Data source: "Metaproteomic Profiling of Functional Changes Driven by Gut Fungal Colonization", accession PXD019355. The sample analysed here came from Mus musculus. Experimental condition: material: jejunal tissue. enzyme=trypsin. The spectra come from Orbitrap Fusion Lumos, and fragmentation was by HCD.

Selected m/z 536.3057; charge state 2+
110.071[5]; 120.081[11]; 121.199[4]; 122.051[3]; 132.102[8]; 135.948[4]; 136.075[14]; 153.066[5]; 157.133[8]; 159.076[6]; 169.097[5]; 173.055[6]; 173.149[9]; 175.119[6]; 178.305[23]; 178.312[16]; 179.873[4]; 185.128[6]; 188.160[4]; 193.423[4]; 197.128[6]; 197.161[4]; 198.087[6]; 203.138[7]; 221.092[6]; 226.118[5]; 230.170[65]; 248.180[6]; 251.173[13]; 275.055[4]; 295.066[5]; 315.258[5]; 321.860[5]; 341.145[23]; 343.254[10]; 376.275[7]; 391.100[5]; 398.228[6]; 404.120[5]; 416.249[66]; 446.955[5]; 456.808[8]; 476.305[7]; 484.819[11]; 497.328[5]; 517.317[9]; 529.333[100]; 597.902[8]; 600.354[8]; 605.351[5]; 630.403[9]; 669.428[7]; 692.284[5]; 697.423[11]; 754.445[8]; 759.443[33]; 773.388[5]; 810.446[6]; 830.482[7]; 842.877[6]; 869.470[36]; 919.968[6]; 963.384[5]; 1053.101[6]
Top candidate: (tmt)-WLPAGDAL
Chance of being right: 0.99
Mods: a TMT 6/10/11-plex tag on the N-terminus | Elemental formula: C48[13C]4H79N10[15N]O13 | Calculated monoisotopic mass: 1070.5963 Da | Share of listed intensity explained: 47% | Backbone bonds with an ion: 6 of 7 | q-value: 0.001 | Specificity: one end was not made by the enzyme | Residues whose order the peaks leave open: P3-A4
Interpreted peaks: y1 (132.10), y2 (203.14), b1 (416.25), b2 (529.33), b4 (697.42), b5 (754.45), b6 (869.47), y2-H2O (185.13), a4 (669.43), int PAG (226.12), int PAGD (341.15), tag ion (230.17)